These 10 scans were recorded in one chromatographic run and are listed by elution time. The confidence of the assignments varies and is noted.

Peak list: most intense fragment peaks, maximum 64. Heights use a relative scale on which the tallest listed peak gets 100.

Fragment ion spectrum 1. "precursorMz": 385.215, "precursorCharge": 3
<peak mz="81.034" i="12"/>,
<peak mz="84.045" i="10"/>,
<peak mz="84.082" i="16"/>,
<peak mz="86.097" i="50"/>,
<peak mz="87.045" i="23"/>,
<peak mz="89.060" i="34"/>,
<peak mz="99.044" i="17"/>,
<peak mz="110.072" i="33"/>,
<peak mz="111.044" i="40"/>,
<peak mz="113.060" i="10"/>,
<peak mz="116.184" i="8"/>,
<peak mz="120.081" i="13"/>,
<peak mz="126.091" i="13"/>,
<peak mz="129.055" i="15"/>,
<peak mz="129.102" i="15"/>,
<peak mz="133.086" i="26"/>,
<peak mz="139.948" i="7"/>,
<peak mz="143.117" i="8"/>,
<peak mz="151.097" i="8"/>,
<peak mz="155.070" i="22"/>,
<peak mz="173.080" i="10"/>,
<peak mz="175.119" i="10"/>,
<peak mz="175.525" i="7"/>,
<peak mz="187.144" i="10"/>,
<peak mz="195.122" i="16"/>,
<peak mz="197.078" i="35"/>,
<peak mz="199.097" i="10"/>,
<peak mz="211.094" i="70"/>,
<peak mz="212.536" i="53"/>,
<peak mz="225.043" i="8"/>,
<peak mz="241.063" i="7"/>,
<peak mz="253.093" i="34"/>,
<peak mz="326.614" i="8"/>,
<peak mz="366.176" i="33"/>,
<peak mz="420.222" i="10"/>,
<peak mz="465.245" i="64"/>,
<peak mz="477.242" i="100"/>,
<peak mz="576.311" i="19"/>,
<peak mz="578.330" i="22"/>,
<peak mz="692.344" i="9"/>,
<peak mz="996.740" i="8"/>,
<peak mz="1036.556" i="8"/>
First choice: HDIVLVGGSTR
How sure: 0.70
Next best: HDLVLVGGSTR 0.30
The I/L forms fit the peaks equally well.
Peak identities for the first candidate: {"y5": 477.242, "b4": 465.245, "immonium L/I": 86.097, "b2": 253.093, "b3": 366.176, "immonium H": 110.072, "b5": 578.330, "y6": 576.311, "y1": 175.119, "y4": 420.222}

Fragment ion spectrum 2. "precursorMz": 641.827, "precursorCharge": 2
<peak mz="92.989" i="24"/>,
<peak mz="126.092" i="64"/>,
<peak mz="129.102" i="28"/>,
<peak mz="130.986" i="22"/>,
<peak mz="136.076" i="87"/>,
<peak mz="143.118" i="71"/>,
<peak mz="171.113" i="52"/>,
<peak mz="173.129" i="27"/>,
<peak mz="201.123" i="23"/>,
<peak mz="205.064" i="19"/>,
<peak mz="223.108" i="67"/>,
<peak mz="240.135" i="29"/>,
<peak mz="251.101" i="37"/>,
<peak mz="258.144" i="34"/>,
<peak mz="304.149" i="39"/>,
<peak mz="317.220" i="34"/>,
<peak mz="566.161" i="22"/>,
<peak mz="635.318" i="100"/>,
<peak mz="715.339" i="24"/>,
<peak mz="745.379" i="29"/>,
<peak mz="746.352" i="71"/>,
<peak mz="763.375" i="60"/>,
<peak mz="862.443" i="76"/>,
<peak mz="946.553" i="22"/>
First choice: GLSYVQGC[Carbamidomethyl]TK[Acetyl]K
How sure: 0.98
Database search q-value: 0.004 | Protein's organism: Homo sapiens | Peptide ends: one end was not made by the enzyme | Order taken from the database: G1-L2, G7-T9, K10-K11
Peak identities: {"y5": 635.318, "immonium Y": 136.076, "y7": 862.443, "a2": 143.118, "y6-NH3": 746.352, "internal SY-CO": 223.108, "immonium K(ac)-NH3": 126.092, "y6": 763.375, "b2": 171.113, "internal SY": 251.101, "b3": 258.144, "y2": 317.220, "b3-H2O": 240.135, "y1-H2O": 129.102, "internal LS-CO": 173.129, "internal LS": 201.123}

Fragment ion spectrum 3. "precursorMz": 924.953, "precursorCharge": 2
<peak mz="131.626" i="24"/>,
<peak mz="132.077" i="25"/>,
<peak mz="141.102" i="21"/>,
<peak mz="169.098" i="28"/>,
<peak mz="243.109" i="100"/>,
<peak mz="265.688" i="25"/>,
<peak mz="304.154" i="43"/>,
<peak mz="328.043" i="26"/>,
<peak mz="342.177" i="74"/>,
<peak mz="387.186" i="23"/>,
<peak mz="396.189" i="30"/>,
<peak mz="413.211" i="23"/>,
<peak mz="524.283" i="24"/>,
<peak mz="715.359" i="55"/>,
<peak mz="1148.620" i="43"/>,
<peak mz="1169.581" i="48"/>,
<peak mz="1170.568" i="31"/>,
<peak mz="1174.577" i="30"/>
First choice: unknown

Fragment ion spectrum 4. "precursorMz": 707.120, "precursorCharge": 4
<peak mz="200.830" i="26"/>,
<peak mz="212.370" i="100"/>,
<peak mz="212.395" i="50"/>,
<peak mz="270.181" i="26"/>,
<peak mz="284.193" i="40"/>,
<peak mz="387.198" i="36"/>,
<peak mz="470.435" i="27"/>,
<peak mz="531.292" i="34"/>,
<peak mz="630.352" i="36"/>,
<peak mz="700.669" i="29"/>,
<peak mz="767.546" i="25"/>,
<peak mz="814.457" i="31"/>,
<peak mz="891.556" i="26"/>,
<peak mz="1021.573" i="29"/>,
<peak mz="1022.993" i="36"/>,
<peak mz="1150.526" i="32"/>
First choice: AVIVK[Acetyl]NIDDGTSDRPYSHALVAGIDR as its M+1 isotope
How sure: 0.60
Peak identities: {"b3": 284.193, "y19++": 1022.993, "y6": 630.352, "y5": 531.292}

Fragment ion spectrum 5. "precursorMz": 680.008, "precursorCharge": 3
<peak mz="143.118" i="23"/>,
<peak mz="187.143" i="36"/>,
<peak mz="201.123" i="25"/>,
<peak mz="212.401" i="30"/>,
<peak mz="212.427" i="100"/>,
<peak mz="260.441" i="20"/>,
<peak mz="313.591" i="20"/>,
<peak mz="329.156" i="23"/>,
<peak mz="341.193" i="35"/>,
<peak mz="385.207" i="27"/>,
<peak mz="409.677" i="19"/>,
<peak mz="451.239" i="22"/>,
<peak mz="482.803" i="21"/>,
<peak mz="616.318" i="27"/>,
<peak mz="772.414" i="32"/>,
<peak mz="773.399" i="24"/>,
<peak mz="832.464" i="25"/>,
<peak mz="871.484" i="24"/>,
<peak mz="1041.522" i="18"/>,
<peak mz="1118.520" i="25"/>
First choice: VGIDLGTTYSC[Carbamidomethyl]VGVFQHGK
How sure: 0.90
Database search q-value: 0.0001 | Protein's organism: Homo sapiens | Peptide ends: one end was not made by the enzyme | Order taken from the database: V1-D4, L5-Y9, S10-C11, G13-V14, F15-Q16, H17-K19
Peak identities: {"y3": 341.193, "y7": 772.414, "y5": 616.318, "b4": 385.207, "y10": 1118.520, "y8": 871.484, "y4-H2O": 451.239}

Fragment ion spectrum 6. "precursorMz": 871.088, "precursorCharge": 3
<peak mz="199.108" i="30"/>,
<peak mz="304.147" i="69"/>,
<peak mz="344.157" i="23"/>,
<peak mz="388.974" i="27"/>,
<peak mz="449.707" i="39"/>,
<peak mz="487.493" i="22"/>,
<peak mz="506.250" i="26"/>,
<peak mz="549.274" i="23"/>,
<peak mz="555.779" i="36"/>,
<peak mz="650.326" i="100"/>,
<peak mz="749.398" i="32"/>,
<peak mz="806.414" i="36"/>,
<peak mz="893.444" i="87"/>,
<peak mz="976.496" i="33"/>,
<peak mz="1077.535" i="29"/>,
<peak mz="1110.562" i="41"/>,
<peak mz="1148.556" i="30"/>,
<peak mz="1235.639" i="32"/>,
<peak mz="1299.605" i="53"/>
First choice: TTPTYGDLNHLVSATM[Oxidation]SGVTTC[Carbamidomethyl]LR
How sure: 0.90
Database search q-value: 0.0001 | Peptide ends: one end was not made by the enzyme | Order taken from the database: T1-V12, S13-M16, T21-R24
Peak identities: {"y5": 650.326, "y8": 893.444, "y12": 1299.605, "y7": 806.414, "y6": 749.398, "internal TP": 199.108, "y10-CH4SO": 1077.535, "y4": 549.274}

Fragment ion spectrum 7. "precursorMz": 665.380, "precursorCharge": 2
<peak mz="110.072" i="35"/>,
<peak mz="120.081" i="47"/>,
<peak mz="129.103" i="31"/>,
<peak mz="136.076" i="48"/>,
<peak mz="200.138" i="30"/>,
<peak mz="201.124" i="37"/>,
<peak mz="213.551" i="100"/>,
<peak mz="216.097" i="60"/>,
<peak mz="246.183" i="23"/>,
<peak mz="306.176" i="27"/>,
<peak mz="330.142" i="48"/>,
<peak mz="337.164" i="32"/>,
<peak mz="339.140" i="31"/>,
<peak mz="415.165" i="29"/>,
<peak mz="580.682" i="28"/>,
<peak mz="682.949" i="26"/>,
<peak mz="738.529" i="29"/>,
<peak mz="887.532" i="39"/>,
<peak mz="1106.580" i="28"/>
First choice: TNNLWISLAAVK
How sure: 0.85
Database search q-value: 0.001 | Protein's organism: Homo sapiens | Peptide ends: one end was not made by the enzyme | Order taken from the database: T1-N2, W5-A10, V11-K12
Peak identities: {"b2": 216.097, "b3": 330.142, "y8": 887.532, "y1-H2O": 129.103, "y2": 246.183}

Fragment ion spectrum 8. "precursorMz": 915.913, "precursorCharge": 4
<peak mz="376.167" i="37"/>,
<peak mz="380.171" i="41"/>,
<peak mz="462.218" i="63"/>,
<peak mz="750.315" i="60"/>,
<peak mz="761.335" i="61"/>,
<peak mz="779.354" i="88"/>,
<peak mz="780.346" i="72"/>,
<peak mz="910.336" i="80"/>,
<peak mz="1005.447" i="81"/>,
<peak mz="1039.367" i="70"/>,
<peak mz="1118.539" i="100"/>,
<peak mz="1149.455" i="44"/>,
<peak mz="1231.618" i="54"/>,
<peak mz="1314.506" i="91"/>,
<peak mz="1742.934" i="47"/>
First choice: HPYFYAPELLYYANK[Acetyl]YNGVFQEC[Carbamidomethyl]C[Carbamidomethyl]QAEDK as its M+1 isotope
How sure: 0.85
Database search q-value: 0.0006 | Protein's organism: Bos taurus | Order taken from the database: H1-A6, P7-E8, Y11-V19, F20-Q21, C24-Q25, A26-K29
Peak identities: {"b9": 1118.539, "y10": 1314.506, "b6": 779.354, "b8": 1005.447, "y7": 910.336, "y8": 1039.367, "y4": 462.218, "b6-H2O": 761.335, "y6": 750.315, "b10": 1231.618, "b3-H2O": 380.171}

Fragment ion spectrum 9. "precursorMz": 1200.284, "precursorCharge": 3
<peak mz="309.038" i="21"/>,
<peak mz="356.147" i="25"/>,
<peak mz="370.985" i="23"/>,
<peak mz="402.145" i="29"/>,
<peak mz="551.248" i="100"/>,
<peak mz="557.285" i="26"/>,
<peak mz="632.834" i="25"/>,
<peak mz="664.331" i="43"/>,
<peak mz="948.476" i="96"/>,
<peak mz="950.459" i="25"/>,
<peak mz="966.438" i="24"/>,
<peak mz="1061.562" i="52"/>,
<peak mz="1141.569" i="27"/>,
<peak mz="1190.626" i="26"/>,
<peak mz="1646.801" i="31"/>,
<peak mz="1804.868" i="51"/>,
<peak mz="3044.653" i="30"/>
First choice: QSKPVTTPEEIAQVATISANGDK[Acetyl]EIGNIISDAMK as its M+1 isotope
How sure: 0.60
Peak identities: {"y5": 551.248, "y9": 948.476, "y10": 1061.562, "y17": 1804.868, "y6": 664.331, "y15": 1646.801, "internal PEE": 356.147}

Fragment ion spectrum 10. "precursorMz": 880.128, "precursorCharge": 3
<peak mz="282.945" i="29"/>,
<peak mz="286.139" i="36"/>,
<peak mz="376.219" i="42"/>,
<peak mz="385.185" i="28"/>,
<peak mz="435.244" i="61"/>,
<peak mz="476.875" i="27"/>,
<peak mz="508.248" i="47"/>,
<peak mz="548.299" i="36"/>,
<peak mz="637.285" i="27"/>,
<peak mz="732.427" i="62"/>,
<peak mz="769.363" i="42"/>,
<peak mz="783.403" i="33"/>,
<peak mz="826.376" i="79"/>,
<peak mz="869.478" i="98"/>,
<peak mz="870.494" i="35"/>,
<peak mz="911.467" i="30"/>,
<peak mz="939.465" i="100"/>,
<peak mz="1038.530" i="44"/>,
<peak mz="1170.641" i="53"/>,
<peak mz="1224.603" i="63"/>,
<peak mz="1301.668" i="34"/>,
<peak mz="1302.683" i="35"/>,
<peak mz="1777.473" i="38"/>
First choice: [Carbamyl]-VIHDNFGIVEGLMTTVHAITATQK
How sure: 0.90
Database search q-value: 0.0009 | Protein's organism: Homo sapiens | Order taken from the database: V1-D4, N5-F6, E10-G11, T14-V16, A18-I19, T20-A21, T22-K24
Peak identities: {"b8": 939.465, "y8": 869.478, "b7": 826.376, "b11": 1224.603, "y7": 732.427, "y8++": 435.244, "y11": 1170.641, "b4": 508.248, "b9": 1038.530, "b6": 769.363, "y3": 376.219, "internal VEG": 286.139, "y5": 548.299, "y12 M+1": 1302.683, "y12": 1301.668, "a8": 911.467, "b6++": 385.185}

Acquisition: The origin of the sample is Homo sapiens. Recorded for this sample: strain: SGBS; material: differentiating adipocytes (cells); treatment: adipogenic differentiation; extract: acetyl-lysine immunoaffinity enriched peptides. Proteins were digested with trypsin. The instrument was Q Exactive HF.